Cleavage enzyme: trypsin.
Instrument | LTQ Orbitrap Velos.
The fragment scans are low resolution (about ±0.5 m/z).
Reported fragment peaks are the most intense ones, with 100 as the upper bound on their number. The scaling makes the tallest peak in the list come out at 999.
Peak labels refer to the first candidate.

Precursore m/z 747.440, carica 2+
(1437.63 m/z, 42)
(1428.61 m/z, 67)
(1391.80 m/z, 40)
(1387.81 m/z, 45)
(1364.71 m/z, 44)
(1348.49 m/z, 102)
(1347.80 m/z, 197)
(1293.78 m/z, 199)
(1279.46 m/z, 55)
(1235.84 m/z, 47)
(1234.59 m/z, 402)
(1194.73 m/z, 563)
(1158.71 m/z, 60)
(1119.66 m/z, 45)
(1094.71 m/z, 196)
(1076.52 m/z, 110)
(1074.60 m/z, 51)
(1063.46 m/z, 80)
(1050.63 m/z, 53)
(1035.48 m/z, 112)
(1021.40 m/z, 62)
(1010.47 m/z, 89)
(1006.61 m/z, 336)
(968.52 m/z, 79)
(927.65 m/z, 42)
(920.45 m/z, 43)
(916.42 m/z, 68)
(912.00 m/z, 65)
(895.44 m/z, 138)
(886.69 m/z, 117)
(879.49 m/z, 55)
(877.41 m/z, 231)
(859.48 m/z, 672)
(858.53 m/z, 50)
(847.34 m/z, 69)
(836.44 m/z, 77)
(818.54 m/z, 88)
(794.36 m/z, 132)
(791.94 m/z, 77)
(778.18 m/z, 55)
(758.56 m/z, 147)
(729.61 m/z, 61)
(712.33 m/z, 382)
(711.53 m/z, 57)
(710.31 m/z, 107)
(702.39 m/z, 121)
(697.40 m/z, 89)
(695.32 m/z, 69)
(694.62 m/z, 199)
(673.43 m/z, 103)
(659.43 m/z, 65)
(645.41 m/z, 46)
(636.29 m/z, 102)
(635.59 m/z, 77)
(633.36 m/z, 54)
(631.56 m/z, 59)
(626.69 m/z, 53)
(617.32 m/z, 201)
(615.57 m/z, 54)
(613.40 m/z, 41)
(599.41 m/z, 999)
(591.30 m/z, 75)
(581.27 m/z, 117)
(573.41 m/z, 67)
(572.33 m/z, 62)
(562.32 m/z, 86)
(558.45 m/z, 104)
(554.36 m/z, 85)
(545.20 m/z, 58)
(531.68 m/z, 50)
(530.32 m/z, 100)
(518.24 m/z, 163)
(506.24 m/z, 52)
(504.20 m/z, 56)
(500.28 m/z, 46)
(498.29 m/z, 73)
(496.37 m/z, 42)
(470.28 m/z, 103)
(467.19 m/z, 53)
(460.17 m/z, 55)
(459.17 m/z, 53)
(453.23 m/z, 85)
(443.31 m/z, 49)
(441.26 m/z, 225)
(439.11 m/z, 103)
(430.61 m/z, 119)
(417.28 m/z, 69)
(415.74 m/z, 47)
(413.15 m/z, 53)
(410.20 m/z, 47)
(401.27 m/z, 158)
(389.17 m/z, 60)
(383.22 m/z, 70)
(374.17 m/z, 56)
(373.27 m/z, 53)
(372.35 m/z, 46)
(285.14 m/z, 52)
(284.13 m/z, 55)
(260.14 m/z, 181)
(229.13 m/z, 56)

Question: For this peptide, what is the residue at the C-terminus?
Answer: Lysine, written K.

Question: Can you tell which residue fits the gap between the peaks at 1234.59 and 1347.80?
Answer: Gap: 113.21 | Match: leucine or isoleucine (L/I) | Residue mass: 113.08

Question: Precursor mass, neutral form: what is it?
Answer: 1492.865 Da, calculated as (m/z − 1.00728) × 2.

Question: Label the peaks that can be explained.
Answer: y2 +LK 260.14 | y5 +PEL 599.41 | y7 +LF 859.48 | y7^2 430.61 | y8 +F 1006.61 | y10 +TS 1194.73 | y11 +V 1293.78 | y12^2 +V 697.40 | b4 401.27 | b8 895.44 | b11 +PEL 1234.59 | b12 +L 1347.80 | y9-17 1076.52 | b4-18 383.22 | b5-18 470.28 | b6-18 617.32 | b8-18 877.41

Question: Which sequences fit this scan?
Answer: TVVTSFLFPELLK
Est. probability: 0.95

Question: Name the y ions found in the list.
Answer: y2, y5, y7, y8, y10, y11 and y12.

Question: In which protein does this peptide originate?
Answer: RRM domain-containing protein (LDBPK_030500, E9B7R8), residues 828 to 840; number of other genes with the same peptide: 4.

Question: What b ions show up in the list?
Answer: b4, b8, b11 and b12.